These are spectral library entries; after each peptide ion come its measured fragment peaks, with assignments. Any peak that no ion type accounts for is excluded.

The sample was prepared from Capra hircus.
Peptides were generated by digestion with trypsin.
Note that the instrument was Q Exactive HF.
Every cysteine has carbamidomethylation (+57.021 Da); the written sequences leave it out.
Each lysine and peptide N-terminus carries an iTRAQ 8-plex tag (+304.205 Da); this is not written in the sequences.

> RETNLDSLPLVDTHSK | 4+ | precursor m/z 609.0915
```text
	110.071 (1.000) <imm H>
	183.149 (0.323) <internal LP-CO>
	211.144 (0.262) <internal LP>
	239.115 (0.125) <internal TH>
	305.208 (0.165) <intact tag>
	329.200 (0.087) <y(3)-H2O^2+>
	338.206 (0.170) <y(3)^2+>
	388.732 (0.047) <y(4)^2+>
	403.227 (0.104) <b(4)^2+>
	425.240 (0.163) <internal PLVD>
	451.314 (0.306) <y(1)>
	459.769 (0.071) <b(5)^2+>
	517.280 (0.684) <b(6)^2+>
	538.347 (0.417) <y(2)>
	551.793 (0.321) <b(7)-H2O^2+>
	560.796 (0.897) <b(7)^2+>
	617.340 (0.458) <b(8)^2+>
	657.389 (0.047) <y(9)^2+>
	665.863 (0.086) <b(9)^2+>
	675.399 (0.079) <y(3)>
	722.403 (0.080) <b(10)^2+>
	776.447 (0.047) <y(4)>
	805.452 (0.078) <b(4)>
	891.486 (0.078) <y(5)>
	913.481 (0.074) <y(14)-H2O^2+>
	1033.550 (0.204) <b(6)>
	1102.584 (0.097) <b(7)-H2O>
	1120.583 (0.146) <b(7)>
	1205.675 (0.148) <a(8)>
	1233.675 (0.146) <b(8)>
```
ID confidence: 0.99